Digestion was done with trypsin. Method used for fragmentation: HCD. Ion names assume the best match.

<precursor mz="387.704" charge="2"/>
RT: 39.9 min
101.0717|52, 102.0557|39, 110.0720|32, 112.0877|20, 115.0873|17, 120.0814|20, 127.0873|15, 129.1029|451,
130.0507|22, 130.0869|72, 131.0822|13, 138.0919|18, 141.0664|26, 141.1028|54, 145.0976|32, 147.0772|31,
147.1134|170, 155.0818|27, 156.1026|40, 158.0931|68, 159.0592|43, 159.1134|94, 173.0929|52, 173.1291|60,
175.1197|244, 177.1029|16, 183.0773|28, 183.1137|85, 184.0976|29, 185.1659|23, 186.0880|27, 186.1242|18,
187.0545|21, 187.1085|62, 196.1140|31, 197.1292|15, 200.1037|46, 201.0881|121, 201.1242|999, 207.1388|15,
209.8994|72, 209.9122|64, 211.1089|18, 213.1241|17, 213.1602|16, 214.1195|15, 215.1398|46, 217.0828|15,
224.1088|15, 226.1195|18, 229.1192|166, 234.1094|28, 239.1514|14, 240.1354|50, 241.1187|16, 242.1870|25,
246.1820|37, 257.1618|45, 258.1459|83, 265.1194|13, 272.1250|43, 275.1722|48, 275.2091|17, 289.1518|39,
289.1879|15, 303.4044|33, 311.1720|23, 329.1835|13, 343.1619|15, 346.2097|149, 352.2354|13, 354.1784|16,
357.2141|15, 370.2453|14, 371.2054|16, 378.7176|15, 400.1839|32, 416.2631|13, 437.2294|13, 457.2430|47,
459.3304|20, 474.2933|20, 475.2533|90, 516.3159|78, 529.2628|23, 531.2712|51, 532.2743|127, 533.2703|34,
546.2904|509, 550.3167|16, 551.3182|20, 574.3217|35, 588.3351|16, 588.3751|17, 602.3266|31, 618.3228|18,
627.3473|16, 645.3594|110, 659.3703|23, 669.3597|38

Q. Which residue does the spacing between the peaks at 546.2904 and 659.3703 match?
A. Observed 113.0799, residue mass 113.0841, matched to leucine or isoleucine (L/I).

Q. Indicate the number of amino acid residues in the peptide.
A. Residue count: 7.

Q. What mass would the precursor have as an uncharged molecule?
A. 773.393 Da, found by subtracting 1.00728 from the m/z and multiplying the difference by 2.

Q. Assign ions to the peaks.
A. 147.1134: y1 +K, 275.1722: y2 +Q, 346.2097: y3 +A, 475.2533: y4 +E, 546.2904: y5 +A, 659.3703: y6 +L, 229.1192: b2 +DL, 129.1029: y1-H2O, 130.0869: y1-NH3, 257.1618: y2-H2O, 258.1459: y2-NH3, 329.1835: y3-NH3, 457.2430: y4-H2O, 529.2628: y5-NH3, 211.1089: b2-H2O, 201.1242: a2, 173.0929: AE-CO internal, 183.0773: AE-H2O internal, 200.1037: AQ internal, 201.0881: AE internal, 272.1250: AEA internal, 400.1839: AEAQ internal, 101.0717: imm. Q, 102.0557: imm. E

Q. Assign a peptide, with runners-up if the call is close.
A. DLAEAQK
Estimated probability: 99%